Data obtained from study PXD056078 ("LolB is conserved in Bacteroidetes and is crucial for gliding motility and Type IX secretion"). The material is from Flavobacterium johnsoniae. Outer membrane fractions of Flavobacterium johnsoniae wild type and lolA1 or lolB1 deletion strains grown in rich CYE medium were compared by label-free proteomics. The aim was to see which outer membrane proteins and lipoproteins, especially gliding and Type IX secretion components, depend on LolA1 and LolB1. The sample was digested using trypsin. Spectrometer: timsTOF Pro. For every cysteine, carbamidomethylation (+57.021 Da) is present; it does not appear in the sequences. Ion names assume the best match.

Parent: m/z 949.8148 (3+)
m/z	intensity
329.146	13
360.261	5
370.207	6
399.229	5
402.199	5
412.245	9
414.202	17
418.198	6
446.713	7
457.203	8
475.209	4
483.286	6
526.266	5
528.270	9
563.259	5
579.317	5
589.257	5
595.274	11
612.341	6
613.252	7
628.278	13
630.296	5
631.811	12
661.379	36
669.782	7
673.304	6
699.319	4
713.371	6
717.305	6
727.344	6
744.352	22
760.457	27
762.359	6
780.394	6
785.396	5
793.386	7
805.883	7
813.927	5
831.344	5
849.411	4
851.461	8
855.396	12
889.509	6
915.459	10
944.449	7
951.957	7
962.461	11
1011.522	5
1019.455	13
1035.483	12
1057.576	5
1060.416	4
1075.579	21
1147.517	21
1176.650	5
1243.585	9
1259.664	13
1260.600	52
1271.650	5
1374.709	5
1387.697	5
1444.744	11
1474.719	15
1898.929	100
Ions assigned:
661.379 y7
760.457 y8
889.509 y9
1075.579 y11
1474.719 y15
418.198 b5
475.209 b6
762.359 b9
962.461 b11
1019.455 b12
1147.517 b13
1260.600 b14
1444.744 b16
579.317 y12-NH3++
1271.650 y13-H2O
785.396 y16-H2O++
457.203 b6-H2O
744.352 b9-H2O
944.449 b11-H2O
1243.585 b14-NH3
329.146 int NDV
370.207 int AGQL
Interpretation: TSAASGSSIEAGQLLANDVDAEVSSGAVIK
Confidence in the match: probable
Alternative assignments: none
Modifications: none; Monoisotopic mass: 2846.4145 Da; Precursor mass error: +2.8 ppm; Explained intensity: 44%; Neutral mass: 2846.423 Da; Order not shown by the fragments: T1-S5, S7-I9, E10-A11, N17-V19, D20-A21, S24-K30